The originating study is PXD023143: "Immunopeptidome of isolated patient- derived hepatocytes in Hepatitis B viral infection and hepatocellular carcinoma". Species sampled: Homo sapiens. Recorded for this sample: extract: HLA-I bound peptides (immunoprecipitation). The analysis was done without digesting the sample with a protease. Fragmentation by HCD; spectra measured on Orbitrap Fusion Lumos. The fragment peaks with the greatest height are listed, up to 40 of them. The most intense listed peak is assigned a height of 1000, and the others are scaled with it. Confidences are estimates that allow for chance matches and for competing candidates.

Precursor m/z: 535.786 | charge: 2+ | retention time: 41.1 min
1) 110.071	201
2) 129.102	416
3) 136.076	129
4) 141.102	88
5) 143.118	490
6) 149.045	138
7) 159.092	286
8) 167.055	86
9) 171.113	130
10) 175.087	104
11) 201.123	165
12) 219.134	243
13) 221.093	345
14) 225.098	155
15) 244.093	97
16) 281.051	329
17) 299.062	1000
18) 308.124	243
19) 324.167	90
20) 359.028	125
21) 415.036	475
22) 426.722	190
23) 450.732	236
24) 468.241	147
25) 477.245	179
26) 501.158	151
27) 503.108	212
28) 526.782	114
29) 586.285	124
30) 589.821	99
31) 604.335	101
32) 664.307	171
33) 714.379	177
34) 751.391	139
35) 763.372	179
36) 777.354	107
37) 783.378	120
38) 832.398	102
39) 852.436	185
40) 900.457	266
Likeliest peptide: GLWKHETTV
Conf.: near certain, 99%
PTMs: none; Calculated monoisotopic mass: 1069.5556 Da; Bonds covered: 6 of 8; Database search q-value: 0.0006
Annotation: {"143.118": "a2", "159.092": "immonium W", "900.457": "y7", "219.134": "y2", "450.732": "y7++", "110.071": "immonium H", "426.722": "b7++", "852.436": "b7", "477.245": "b8++", "714.379": "y6", "201.123": "y2-H2O", "468.241": "b8-H2O++", "751.391": "b6", "171.113": "b2", "586.285": "y5", "526.782": "prec-H2O++", "604.335": "b5-H2O"}